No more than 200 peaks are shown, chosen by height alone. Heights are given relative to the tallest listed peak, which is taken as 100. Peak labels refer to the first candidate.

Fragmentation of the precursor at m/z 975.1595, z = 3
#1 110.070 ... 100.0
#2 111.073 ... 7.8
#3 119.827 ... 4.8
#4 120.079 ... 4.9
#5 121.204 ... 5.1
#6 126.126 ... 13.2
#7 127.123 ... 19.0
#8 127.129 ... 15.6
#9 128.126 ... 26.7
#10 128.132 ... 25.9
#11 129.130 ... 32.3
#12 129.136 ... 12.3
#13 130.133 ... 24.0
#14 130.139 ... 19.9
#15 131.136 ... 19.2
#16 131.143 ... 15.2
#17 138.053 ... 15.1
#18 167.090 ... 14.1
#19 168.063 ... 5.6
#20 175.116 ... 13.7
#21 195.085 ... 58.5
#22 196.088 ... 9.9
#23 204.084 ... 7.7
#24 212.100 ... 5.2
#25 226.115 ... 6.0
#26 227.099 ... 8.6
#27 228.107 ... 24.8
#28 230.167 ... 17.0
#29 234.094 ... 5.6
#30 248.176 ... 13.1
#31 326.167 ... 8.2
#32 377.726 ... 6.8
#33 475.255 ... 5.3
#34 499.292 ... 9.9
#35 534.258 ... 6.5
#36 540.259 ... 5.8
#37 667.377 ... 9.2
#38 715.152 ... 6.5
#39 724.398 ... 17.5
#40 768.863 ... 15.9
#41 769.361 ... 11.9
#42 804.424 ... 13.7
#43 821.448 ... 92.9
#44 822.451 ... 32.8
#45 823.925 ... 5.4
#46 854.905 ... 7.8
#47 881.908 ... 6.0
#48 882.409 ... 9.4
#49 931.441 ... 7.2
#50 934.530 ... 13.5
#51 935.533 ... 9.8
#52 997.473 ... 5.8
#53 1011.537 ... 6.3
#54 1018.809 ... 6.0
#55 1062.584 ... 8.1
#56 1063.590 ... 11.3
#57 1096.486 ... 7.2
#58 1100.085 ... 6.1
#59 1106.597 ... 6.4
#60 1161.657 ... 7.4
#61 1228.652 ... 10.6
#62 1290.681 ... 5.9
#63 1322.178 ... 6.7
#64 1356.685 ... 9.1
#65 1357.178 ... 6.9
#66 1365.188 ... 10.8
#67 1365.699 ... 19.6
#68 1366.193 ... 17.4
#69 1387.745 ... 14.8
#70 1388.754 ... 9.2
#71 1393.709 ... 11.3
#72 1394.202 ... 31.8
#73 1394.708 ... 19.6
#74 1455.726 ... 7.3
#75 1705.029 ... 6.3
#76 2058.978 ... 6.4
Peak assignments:
175.116 y1 +R
499.292 y4 +PNI
667.377 y6 +PA
724.398 y7 +G
821.448 y8 +P
934.530 y9 +L
1062.584 y10 +Q
1161.657 y11 +V
1290.681 y12 +E
1387.745 y13 +P
1228.652 y23(2+)
1365.188 y26(2+) +SGE
1393.709 y27(2+) +G
195.085 b2 +HG
540.259 b11(2+)
768.863 b15(2+)
881.908 b17(2+) +PE
931.441 b18(2+) +V
804.424 y8-NH3
1356.685 y26-NH3(2+)
167.090 a2
212.100 int PN
226.115 int QP
227.099 int PE
326.167 int PEV
534.258 int PGPAPN
110.070 H immonium
126.126 tag reporter
127.123 tag reporter
127.129 tag reporter
128.126 tag reporter
128.132 tag reporter
129.130 tag reporter
129.136 tag reporter
130.133 tag reporter
130.139 tag reporter
131.136 tag reporter
131.143 tag reporter
111.073 H immonium M+1
196.088 b2 M+1
769.361 b15(2+) M+1
822.451 y8 M+1
882.409 b17(2+) M+1
935.533 y9 M+1
1357.178 y26-NH3(2+) M+1
1365.699 y26(2+) M+1
1366.193 y26(2+) M+2
1388.754 y13 M+1
1394.202 y27(2+) M+1
1394.708 y27(2+) M+2
Suggested sequence: HGSGESSAPLRVETQPEVQLPGPAPNIR
ID confidence: good
Not ruled out: nothing close
Chemical formula: C125H203N39O42
Theoretical neutral mass: 2922.4948 Da
Precursor error: -13.0 ppm
Bond coverage: 14 of 27
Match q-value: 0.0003
Protein's organism: Mus musculus
Precursor neutral mass: 2922.457 Da

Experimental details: Organism of origin: Mus musculus. For digestion, trypsin was used. Which instrument and fragmentation? Orbitrap Exploris 240 and HCD.